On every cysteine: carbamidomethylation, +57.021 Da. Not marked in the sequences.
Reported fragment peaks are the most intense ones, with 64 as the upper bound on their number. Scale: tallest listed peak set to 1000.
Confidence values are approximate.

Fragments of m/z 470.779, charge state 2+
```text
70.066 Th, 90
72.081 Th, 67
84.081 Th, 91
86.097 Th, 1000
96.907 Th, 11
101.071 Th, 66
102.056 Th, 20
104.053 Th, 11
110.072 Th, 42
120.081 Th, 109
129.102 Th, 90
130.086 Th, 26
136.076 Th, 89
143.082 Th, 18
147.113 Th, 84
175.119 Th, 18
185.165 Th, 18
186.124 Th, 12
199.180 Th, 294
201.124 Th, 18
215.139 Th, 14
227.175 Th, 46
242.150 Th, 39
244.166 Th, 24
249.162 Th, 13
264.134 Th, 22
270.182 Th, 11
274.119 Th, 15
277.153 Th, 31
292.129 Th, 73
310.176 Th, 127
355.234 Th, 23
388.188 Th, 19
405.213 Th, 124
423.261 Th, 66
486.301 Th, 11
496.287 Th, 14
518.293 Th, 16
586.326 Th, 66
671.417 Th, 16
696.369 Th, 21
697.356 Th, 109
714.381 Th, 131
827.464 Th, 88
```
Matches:
1. LLQYLYK	0.99
Modifications: none | Calculated monoisotopic mass: 939.5430 Da | Explained intensity: 82% | Protein: Heat shock 70 kDa protein 13 (Hspa13, O35162) | Location: 263-269 | Observed mass: 939.543 Da
Ions assigned: imm. K-17 (84.081); imm. L/I (86.097); imm. Q (101.071); y1-18 (129.102); y1-17 (130.086); imm. Y (136.076); y1 (147.113); a2 (199.180); b2 (227.175); int. LQ (242.150); int. YL-28 (249.162); int. QY-28 (264.134); int. YL (277.153); int. QY (292.129); y2 (310.176); b3 (355.234); int. LQY (405.213); y3 (423.261); b4 (518.293); y4 (586.326); y5-17 (697.356); y5 (714.381); y6 (827.464)

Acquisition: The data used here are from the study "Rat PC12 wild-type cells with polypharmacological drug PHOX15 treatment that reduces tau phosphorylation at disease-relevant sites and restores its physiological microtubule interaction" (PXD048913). Sample origin: Rattus norvegicus. Digestion was done with trypsin. MS/MS acquired on Q Exactive.